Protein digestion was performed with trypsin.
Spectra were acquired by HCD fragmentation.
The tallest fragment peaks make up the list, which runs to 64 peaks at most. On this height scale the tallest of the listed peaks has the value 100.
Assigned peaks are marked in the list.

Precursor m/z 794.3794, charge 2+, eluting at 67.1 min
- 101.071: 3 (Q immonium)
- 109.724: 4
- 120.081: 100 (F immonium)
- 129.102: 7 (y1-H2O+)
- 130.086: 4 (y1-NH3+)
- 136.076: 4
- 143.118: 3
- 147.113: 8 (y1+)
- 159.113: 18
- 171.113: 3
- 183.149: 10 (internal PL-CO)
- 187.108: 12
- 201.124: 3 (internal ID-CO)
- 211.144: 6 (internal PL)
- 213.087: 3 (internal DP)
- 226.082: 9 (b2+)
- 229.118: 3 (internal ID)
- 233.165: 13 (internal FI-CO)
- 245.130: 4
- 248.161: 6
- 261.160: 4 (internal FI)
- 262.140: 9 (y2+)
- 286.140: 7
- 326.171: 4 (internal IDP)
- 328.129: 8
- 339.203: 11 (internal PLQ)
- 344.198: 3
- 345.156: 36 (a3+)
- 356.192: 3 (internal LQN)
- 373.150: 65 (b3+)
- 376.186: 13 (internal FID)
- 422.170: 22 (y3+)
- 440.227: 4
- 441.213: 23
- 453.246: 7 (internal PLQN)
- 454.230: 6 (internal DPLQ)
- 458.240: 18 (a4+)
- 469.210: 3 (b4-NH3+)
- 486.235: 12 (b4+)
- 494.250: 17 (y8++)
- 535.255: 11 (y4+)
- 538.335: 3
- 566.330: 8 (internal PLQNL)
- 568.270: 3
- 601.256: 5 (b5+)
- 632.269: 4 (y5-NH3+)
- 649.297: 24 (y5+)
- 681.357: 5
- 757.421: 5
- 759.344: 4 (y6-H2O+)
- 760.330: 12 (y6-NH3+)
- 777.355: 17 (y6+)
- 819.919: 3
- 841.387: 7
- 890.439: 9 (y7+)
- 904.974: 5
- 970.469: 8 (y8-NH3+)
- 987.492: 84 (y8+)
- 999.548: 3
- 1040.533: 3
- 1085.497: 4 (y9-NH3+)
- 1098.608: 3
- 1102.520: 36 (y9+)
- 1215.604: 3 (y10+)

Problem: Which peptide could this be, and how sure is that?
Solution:
#1 [-17.0265]-QNFIDPLQNLC[+57.0215]DK (confidence 99%)

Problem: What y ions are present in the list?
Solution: y1, y2, y3, y4, y5, y6, y7, y8, y9 and y10.

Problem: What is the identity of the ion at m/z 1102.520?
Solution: Identity of m/z 1102.520: y9+ - the last 9 residues (DPLQNLCDK), charge 1+.

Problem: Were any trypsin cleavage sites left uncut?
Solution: Missed cleavages: none.

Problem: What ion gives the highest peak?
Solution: m/z 120.081 = F immonium; the immonium ion of phenylalanine.